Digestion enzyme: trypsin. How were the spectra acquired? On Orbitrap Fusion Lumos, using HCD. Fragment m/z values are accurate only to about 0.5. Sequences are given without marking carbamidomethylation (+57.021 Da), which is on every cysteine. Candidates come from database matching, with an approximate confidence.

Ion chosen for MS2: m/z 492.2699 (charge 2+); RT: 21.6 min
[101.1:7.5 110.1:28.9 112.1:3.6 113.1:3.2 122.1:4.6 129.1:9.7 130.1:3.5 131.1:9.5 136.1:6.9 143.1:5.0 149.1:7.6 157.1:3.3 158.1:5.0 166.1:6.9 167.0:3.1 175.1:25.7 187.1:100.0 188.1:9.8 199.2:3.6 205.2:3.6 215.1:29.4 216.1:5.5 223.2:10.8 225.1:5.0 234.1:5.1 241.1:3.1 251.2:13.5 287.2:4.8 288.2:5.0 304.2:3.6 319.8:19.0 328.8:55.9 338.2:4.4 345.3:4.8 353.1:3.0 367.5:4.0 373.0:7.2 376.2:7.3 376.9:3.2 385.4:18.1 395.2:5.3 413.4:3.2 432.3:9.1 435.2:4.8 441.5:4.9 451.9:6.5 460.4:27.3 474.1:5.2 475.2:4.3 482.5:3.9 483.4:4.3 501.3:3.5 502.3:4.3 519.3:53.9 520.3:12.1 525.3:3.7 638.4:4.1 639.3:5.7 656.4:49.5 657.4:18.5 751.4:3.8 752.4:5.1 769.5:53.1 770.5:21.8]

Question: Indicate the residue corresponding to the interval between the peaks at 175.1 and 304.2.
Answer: Gap 129.1: glutamate (E), residue mass 129.0.

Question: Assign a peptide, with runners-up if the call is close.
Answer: TILHSQER - 0.99

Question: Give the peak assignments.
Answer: 187.1 [a2], 328.8 [y5++], 519.3 [y4], 769.5 [y6], 656.4 [y5], 215.1 [b2], 110.1 [H immonium], 175.1 [y1], 770.5 [y6 iso1], 319.8 [y5-H2O++], 657.4 [y5 iso1], 385.4 [y6++], 251.2 [y4-H2O++], 520.3 [y4 iso1], 432.3 [y3], 639.3 [y5-NH3], 752.4 [y6-NH3], 158.1 [y1-NH3], 287.2 [y2-NH3], 502.3 [y4-NH3], 638.4 [y5-H2O], 751.4 [y6-H2O], 304.2 [y2], 501.3 [y4-H2O]

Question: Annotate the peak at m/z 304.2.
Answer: The peak at m/z 304.2 belongs to y2, i.e. the last 2 residues (ER), charge 1+.

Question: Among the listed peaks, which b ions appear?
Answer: b2.